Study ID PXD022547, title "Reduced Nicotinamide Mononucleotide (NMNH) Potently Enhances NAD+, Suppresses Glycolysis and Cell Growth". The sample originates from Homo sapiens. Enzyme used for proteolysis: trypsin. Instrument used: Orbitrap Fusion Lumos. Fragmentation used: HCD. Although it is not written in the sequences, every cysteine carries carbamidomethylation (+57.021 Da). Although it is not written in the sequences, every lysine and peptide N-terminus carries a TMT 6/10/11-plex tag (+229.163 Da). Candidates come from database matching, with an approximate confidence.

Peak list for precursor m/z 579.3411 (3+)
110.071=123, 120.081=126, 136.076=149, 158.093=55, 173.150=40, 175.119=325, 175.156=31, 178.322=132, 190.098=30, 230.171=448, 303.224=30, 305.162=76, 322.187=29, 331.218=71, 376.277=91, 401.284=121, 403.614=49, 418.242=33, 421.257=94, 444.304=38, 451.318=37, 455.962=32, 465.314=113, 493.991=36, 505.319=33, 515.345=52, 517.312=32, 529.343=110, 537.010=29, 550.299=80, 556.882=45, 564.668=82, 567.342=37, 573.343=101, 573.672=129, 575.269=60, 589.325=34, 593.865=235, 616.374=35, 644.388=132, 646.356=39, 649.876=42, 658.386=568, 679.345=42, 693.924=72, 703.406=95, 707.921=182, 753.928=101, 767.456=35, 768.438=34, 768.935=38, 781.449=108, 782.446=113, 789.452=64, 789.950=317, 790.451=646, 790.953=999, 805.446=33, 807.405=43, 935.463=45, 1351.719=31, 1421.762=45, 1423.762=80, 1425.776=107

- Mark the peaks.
  175.12 [y1], 322.19 [y2], 421.26 [y3], 550.30 [y4], 679.35 [y5], 807.41 [y6], 935.46 [y7], 703.41 [y9²⁺], 331.22 [b1], 444.30 [b2], 401.28 [b3²⁺], 465.31 [b4²⁺], 529.34 [b5²⁺], 593.87 [b6²⁺], 658.39 [b7²⁺], 707.92 [b8²⁺], 781.45 [b9²⁺], 158.09 [y1-NH3], 305.16 [y2-NH3], 649.88 [b7-NH3²⁺], 303.22 [a1], 573.34 [p-H2O³⁺], 573.67 [p-NH3³⁺], 120.08 [immonium F], 230.17 [whole tag]

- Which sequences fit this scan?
  TLKQQEEVFR - almost certain, 99%